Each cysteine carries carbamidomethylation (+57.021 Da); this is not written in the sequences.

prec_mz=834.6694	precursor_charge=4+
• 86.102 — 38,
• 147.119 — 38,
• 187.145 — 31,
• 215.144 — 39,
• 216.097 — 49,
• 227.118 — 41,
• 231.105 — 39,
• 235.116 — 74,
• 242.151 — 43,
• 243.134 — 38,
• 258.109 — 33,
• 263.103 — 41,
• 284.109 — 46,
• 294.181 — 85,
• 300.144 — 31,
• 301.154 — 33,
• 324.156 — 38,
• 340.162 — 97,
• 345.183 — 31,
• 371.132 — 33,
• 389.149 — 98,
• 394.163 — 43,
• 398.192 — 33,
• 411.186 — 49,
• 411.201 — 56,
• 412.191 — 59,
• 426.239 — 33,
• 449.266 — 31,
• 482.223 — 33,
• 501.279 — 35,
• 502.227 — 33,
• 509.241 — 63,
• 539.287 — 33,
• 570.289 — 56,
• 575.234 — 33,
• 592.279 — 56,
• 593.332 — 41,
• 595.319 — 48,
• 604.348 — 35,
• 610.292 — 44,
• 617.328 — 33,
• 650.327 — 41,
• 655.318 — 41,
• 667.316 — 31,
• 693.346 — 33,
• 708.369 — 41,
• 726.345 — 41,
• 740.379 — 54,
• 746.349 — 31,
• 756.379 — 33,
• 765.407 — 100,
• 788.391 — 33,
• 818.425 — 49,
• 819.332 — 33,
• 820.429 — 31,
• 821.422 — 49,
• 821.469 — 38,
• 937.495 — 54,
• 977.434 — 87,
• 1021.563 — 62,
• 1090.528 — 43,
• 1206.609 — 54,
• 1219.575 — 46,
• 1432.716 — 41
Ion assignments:
- y2 +FK, 294.181
- y5 +GLE, 593.332
- y6 +D, 708.369
- y9 +TVL, 1021.563
- y13, 1432.716
- y14^2 +P, 765.407
- b2 +DF, 263.103
- b6, 667.316
- y11-NH3^2, 595.319
- y14-H2O^2, 756.379
- b4-H2O, 389.149
- b5-H2O, 502.227
- internal PPE, 324.156
- internal PGAN, 340.162
- internal PGANA, 411.201
- internal PPEGQ, 509.241
Candidate peptides:
1) DFGSIFSTLLPGANAMLAPPEGQTVLDGLEFK (0.90)
Molecular formula: C152H235N35O47S | Calculated mass: 3334.6795 Da | Error: -9.3 ppm | Intensity explained: 31% | Bonds covered: 8 of 31 | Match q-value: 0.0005 | Measured neutral mass: 3334.648 Da | Order not shown by the fragments: D1-F2, G3-F6, S7-A18, P20-Q23, T24-L26, G28-E30, F31-K32

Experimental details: Source organism: Homo sapiens. Conditions of this sample: strain: 201B7 induced pluripotent stem cell line (passage 32); material: cell lysate tryptic digest. The peptides result from digestion with trypsin. Analysis was carried out on TripleTOF 5600.